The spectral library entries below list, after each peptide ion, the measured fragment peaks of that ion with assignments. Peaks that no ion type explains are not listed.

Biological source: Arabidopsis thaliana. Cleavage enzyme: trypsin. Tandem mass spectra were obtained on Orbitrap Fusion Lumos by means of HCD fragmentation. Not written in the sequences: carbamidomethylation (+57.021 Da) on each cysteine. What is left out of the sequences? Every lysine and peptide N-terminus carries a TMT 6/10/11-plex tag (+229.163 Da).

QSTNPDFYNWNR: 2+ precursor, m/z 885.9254
-----
[136.076,8] = Imm-Y;
[159.092,14] = Imm-W;
[175.119,23] = y(1);
[213.087,7] = internal PD;
[230.170,40] = cleaved tag;
[272.135,9] = y(2)-NH3;
[289.162,8] = y(2);
[330.234,24] = a(1);
[358.229,44] = b(1);
[417.266,7] = a(2);
[445.261,17] = b(2);
[475.242,7] = y(3);
[528.298,8] = b(3)-H2O;
[546.310,18] = b(3);
[572.258,9] = y(4)-NH3;
[589.285,6] = y(4);
[632.356,9] = a(4);
[660.352,56] = b(4);
[872.432,66] = b(6);
[876.917,12] = precursor-H2O^2;
[877.413,39] = precursor-NH3^2;
[882.388,7] = y(6)-NH3;
[899.417,100] = y(6);
[991.506,7] = a(7);
[1014.441,7] = y(7);
[1019.500,20] = b(7);
[1111.495,41] = y(8);
[1182.562,13] = b(8);
[1208.509,6] = y(9)-NH3;
[1225.538,15] = y(9);
[1296.603,21] = b(9);
[1326.584,14] = y(10);
[1413.616,40] = y(11)
-----
Reliability: 99%

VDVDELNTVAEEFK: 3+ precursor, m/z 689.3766
-----
[120.081,32] = Imm-F;
[230.170,52] = cleaved tag;
[376.276,100] = y(1);
[523.345,49] = y(2);
[652.388,32] = y(3);
[658.361,29] = b(4);
[781.431,37] = y(4);
[787.404,95] = b(5);
[834.456,24] = y(5)-H2O;
[852.467,78] = y(5);
[900.489,69] = b(6);
[1014.531,22] = b(7);
[1097.569,26] = b(8)-H2O;
[1115.579,16] = b(8)
-----
Reliability: 99%